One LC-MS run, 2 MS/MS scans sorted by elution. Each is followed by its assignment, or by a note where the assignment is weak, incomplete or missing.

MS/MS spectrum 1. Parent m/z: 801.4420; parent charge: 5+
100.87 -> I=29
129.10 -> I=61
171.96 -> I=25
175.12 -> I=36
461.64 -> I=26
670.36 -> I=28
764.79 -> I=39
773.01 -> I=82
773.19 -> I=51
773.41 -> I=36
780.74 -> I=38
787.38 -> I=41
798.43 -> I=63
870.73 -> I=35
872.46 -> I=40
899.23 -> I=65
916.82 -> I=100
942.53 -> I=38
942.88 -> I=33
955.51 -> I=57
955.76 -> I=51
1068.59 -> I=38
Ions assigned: none
Suggested sequence: unidentified

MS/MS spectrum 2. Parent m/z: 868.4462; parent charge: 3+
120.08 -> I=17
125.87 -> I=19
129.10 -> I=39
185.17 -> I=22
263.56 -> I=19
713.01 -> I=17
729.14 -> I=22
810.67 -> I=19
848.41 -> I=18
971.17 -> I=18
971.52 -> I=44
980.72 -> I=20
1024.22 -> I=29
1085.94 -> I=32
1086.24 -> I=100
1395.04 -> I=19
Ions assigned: none
Suggested sequence: none found

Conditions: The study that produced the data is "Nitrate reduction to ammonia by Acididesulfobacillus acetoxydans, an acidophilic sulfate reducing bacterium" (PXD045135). Taxon: Acididesulfobacillus acetoxydans. Sample conditions: strain: DSM 29876; material: cells; medium: anoxic basal medium with glycerol and yeast extract; time: mid-exponential phase; treatment: sulfate as electron acceptor (20 mM sulfate). Digest: trypsin. Fragmentation was carried out by HCD, with Orbitrap Exploris 480 as the instrument.